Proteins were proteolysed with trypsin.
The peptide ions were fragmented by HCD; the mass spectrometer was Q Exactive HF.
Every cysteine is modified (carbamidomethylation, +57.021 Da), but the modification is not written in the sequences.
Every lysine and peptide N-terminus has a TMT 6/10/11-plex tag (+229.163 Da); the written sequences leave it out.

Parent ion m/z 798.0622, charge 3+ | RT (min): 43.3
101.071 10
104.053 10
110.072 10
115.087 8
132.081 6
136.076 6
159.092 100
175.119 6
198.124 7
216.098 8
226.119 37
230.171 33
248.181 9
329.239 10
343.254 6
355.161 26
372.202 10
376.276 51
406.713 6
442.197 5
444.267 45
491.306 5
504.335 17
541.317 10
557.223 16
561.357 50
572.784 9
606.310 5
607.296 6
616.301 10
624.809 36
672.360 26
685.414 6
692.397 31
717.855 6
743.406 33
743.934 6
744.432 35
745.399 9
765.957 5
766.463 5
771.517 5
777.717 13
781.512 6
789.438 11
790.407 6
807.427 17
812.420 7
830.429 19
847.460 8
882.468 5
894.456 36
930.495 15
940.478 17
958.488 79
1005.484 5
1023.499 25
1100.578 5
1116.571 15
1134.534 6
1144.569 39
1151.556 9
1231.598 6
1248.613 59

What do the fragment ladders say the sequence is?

The precursor, m/z 798.0622 with charge state 3+, has neutral mass 2391.165 Da.

Here is the y series, read from the C-terminus and starting from water plus a proton (19.018):
y1 376.276: +357.258 = K(+229.16)
y2 504.335: +128.059 = Q
y3 561.357: +57.022 = G
y4 692.397: +131.040 = M
y5 807.427: +115.030 = D
y6 894.456: +87.029 = S
y7 1023.499: +129.043 = E
y8 1151.556: +128.057 = Q
y9 1248.613: +97.057 = P
Final y -> MH+: 1143.56 = an unresolved gap

b series, N-terminal residue first, counted from a proton (1.007):
b1 329.239: +328.232 = V with the terminal +229.16
b2 444.267: +115.028 = D
b3 541.317: +97.050 = P
b4 672.360: +131.043 = M
b6 830.429: +158.069 = maybe A + S, or G + T; order not shown
b7 958.488: +128.059 = Q
b8 1144.569: +186.081 = W

What the steps support is VDPM(158.069 Da)QWPQESDMGQK; they leave the rest open.

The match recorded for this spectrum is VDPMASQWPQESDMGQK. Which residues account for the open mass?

- AS: calculated 158.069, observed 158.069
Total: 2391.160 Da calculated, 2391.165 Da from the precursor.

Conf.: confident, 99%
Marked peaks: 376.276 [y1]; 504.335 [y2]; 561.357 [y3]; 692.397 [y4]; 807.427 [y5]; 894.456 [y6]; 1023.499 [y7]; 1151.556 [y8]; 1248.613 [y9]; 624.809 [y9 2+]; 717.855 [y10 2+]; 329.239 [b1]; 444.267 [b2]; 541.317 [b3]; 672.360 [b4]; 830.429 [b6]; 958.488 [b7]; 1144.569 [b8]; 1005.484 [y7-H2O]; 1134.534 [y8-NH3]; 616.301 [y9-NH3 2+]; 812.420 [b6-H2O]; 940.478 [b7-H2O]; 930.495 [a7]; 1116.571 [a8]; 198.124 [internal-PQ-CO]; 216.098 [internal-SQ]; 226.119 [internal-PQ]; 355.161 [internal-PQE]; 442.197 [internal-PQES]; 557.223 [internal-PQESD]; 101.071 [imm. Q]; 104.053 [imm. M]; 159.092 [imm. W]; 230.171 [cleaved tag]